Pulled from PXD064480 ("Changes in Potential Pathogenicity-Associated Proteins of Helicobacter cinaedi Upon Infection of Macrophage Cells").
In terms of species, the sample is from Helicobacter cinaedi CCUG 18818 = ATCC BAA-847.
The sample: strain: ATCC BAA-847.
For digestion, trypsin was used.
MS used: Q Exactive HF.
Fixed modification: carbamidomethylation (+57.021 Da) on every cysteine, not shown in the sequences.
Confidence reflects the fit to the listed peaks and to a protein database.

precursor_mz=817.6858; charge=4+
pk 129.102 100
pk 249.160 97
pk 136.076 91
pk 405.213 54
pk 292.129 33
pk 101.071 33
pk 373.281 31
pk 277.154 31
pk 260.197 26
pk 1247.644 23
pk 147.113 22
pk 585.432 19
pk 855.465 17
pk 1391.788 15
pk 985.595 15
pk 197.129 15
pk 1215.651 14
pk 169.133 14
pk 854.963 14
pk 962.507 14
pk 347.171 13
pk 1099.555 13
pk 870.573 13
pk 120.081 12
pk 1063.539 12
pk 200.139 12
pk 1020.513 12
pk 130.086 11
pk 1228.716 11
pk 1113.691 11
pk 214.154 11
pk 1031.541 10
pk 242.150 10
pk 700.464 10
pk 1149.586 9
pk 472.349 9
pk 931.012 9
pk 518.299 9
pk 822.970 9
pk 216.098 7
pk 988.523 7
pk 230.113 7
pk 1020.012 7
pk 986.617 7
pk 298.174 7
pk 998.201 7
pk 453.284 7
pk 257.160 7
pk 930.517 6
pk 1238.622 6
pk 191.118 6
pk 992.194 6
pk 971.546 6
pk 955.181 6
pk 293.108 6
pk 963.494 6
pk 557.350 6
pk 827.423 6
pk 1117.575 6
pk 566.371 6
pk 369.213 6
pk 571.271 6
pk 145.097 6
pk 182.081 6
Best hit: LYQLGAKPVTASDSQGM[Oxidation]IYDKDGIDLVLLK, 99%
Theoretical neutral mass: 3266.7108 Da; Precursor mass error: +1.0 ppm; Explained intensity: 87%; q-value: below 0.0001; Source protein: Glutamate dehydrogenase (gdhA, A0AAI8MPV1); Protein positions: 248-277; Measured neutral mass: 3266.714 Da
Fragment annotation:
- immonium Q, 101.07
- y1-H2O, 129.10
- y1-NH3, 130.09
- immonium Y, 136.08
- y1, 147.11
- int PV-CO, 169.13
- int PV, 197.13
- int AK, 200.14
- int QL-CO, 214.15
- int SQ, 216.10
- int QL, 242.15
- a2, 249.16
- int GAK, 257.16
- y2, 260.20
- b2, 277.15
- int YQ, 292.13
- int PVT, 298.17
- int PVTA, 369.21
- y3, 373.28
- b3, 405.21
- y4, 472.35
- b4, 518.30
- y10++, 557.35
- int PVTASD, 571.27
- y5, 585.43
- y6, 700.46
- y15-CH4SO++, 822.97
- y15++, 854.96
- y15++ iso1, 855.47
- y8, 870.57
- y17-CH4SO++, 930.52
- y17-CH4SO++ iso1, 931.01
- y27+++, 955.18
- y17++, 962.51
- y9, 985.60
- y18++, 1020.01
- b19++, 1020.51
- y19-CH4SO++, 1031.54
- y19++, 1063.54
- y10, 1113.69
- y21++, 1149.59
- y23-CH4SO++, 1215.65
- y11, 1228.72
- y23-H2O++, 1238.62
- y23++, 1247.64
- y12, 1391.79